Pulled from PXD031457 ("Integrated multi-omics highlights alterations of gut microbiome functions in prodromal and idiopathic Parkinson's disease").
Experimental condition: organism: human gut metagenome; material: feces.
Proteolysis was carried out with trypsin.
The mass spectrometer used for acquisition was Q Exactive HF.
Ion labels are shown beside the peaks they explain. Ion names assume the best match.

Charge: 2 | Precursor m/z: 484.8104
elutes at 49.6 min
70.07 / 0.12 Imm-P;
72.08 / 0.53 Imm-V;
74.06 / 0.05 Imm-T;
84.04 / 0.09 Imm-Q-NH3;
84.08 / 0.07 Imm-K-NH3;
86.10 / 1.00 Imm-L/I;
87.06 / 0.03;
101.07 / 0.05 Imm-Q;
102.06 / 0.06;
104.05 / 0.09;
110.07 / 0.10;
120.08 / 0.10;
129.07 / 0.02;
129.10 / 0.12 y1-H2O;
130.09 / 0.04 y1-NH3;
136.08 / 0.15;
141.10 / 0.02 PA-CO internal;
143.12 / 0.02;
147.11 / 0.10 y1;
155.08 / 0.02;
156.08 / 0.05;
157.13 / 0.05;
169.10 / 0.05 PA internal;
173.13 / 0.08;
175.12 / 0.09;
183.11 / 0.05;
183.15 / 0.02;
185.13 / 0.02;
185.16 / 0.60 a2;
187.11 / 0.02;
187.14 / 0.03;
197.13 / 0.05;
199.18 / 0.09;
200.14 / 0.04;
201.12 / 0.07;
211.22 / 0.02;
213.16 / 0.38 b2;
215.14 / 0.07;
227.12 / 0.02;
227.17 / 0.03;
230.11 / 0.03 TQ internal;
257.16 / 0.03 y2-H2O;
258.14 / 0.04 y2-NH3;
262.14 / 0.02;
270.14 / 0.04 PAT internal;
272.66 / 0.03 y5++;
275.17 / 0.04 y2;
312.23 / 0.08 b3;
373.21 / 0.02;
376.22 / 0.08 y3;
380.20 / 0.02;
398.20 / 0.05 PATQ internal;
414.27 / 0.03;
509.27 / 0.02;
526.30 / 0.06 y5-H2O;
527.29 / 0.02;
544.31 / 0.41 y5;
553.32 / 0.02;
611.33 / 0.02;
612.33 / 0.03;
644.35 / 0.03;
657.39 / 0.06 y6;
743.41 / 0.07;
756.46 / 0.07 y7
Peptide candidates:
* VIVIPATQK: confident
Elemental formula: C45H81N11O12
Calculated mass: 967.6066 Da
Precursor error: -0.4 ppm
Share of listed intensity explained: 71%
Precursor neutral mass: 967.606 Da